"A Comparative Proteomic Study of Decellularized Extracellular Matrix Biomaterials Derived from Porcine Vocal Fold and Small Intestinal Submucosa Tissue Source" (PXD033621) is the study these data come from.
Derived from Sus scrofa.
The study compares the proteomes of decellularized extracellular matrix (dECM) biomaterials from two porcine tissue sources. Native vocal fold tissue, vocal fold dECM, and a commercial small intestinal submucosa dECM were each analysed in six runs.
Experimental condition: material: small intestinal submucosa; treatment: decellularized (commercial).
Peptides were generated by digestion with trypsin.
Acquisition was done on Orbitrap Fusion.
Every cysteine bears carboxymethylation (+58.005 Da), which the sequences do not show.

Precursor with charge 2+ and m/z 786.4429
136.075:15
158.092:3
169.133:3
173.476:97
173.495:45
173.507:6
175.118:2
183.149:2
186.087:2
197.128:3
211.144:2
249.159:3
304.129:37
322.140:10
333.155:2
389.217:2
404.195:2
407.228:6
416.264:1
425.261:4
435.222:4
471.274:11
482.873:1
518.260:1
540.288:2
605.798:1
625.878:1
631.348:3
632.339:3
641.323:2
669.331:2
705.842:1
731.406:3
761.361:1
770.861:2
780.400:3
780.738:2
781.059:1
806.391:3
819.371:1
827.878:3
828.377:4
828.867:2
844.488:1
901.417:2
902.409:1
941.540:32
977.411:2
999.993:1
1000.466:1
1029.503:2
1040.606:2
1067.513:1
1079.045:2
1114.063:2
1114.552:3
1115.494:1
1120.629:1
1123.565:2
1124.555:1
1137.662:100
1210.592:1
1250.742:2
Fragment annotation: 175.118 (y1 +R) | 416.264 (y3 +LQ) | 632.339 (y5 +SE) | 731.406 (y6 +V) | 844.488 (y7 +I) | 941.540 (y8 +P) | 471.274 (y8++) | 1040.606 (y9 +V) | 1137.662 (y10 +P) | 1250.742 (y11 +I) | 625.878 (y11++) | 322.140 (b3 +GTY) | 435.222 (b4 +I) | 631.348 (b6 +PV) | 158.092 (y1-NH3) | 1120.629 (y10-NH3) | 304.129 (b3-H2O) | 407.228 (a4) | 169.133 (int(PV-CO)) | 183.149 (int(IP-CO)) | 197.128 (int(PV)) | 211.144 (int(IP)) | 136.075 (imm Y)
Peptide call: GTYIPVPIVSELQR
Confidence: 0.99
Other possibilities: n/a
Formula: C72H118N18O21; Explained intensity: 53%; Cleavages seen: 9 of 13; Species: Sus scrofa; Observed mass: 1570.871 Da